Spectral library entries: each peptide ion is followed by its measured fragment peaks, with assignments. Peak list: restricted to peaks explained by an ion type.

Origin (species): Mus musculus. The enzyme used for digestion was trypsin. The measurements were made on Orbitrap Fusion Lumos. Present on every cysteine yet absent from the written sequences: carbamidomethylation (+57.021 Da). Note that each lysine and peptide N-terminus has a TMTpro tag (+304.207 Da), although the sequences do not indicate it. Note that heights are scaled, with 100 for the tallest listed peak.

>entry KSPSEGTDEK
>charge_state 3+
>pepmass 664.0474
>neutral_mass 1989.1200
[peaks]
(305.214,100) whole tag|(369.261,22) b1 2+|(412.778,22) b2 2+|(451.320,74) y1|(562.352,21) y2-H2O|(569.341,20) b5 2+|(580.362,76) y2|(695.389,23) y3|
(705.889,26) b8 2+|(737.516,28) b1|(779.410,12) y4-NH3|(796.434,14) y4|(824.546,13) b2|(853.458,52) y5|(982.497,12) y6|(1069.531,13) y7|
(1166.584,86) y8|(1235.604,15) y9-H2O|(1253.621,63) y9
Estimated confidence: confident, 99%